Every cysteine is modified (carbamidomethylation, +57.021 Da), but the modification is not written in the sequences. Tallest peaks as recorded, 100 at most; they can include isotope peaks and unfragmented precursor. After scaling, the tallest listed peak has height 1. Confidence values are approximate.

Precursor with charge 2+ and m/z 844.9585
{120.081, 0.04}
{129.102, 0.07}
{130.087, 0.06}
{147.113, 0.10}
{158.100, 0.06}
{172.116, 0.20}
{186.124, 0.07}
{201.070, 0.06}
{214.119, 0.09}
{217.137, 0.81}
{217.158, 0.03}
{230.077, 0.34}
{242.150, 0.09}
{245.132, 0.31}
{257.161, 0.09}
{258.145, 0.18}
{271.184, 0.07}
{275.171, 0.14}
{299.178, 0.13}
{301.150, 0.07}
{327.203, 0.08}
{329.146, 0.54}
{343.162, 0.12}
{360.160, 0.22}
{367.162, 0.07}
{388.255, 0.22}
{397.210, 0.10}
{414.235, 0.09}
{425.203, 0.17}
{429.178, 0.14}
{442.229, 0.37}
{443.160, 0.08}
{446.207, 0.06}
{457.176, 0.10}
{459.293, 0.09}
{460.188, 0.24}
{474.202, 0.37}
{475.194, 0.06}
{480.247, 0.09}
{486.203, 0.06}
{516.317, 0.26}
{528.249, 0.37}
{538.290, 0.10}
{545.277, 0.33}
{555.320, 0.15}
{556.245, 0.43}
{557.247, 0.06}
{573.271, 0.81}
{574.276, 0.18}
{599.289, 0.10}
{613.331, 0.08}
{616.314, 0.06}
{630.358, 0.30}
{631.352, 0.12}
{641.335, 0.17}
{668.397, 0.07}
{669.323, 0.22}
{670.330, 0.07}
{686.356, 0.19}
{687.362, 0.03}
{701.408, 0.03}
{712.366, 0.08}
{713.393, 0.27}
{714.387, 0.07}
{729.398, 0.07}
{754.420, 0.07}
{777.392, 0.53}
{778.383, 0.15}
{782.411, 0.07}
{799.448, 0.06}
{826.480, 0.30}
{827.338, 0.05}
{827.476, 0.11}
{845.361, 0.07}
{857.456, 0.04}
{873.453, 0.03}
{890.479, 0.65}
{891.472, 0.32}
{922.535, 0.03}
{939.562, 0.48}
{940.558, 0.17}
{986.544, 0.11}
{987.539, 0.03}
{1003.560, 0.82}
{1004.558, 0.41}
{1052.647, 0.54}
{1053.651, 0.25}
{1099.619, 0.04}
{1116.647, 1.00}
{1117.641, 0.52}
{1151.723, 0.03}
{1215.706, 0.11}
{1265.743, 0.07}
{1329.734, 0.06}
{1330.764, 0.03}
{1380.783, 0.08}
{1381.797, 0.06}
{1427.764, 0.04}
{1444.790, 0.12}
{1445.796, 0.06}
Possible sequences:
1. MIDNVILLM(+15.99)NGALQK, 99%
Modified residues: oxidation on M9
Molecular formula: C73H129N19O22S2
Precursor mass error: +1.4 ppm
Explained intensity: 78%
Cleavages seen: 13 of 14
Species: Homo sapiens
Ions assigned:
129.102 y1-H2O
130.087 y1-NH3
147.113 y1
186.124 int NV-CO
214.119 int NV
217.137 a2
230.077 int DN
242.150 int LQ
245.132 b2
257.161 y2-H2O
258.145 y2-NH3
275.171 y2
327.203 int NVI
329.146 int DNV
343.162 int IDN
360.160 b3
388.255 y3
442.229 int IDNV
446.207 a4
457.176 b4-NH3
459.293 y4
474.202 b4
516.317 y5
545.277 a5
556.245 b5-NH3
557.247 b5-NH3 13C
573.271 b5
574.276 b5 13C
613.331 y6-NH3
630.358 y6
669.323 b6-NH3
670.330 b6-NH3 13C
686.356 b6
687.362 b6 13C
713.393 y7-CH4SO
714.387 y13-NH3²⁺
777.392 y7
782.411 b7-NH3
799.448 b7
826.480 y8-CH4SO
827.476 y8-CH4SO 13C
873.453 y8-NH3
890.479 y8
939.562 y9-CH4SO
940.558 y9-CH4SO 13C
986.544 y9-NH3
987.539 y9-NH3 13C
1003.560 y9
1004.558 y9 13C
1052.647 y10-CH4SO
1053.651 y10-CH4SO 13C
1099.619 y10-NH3
1116.647 y10
1117.641 y10 13C
1151.723 y11-CH4SO
1215.706 y11
1380.783 y13-CH4SO
1381.797 y13-CH4SO 13C
1427.764 y13-NH3
1444.790 y13
1445.796 y13 13C

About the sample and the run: Sample from Homo sapiens. Acquired with HCD fragmentation.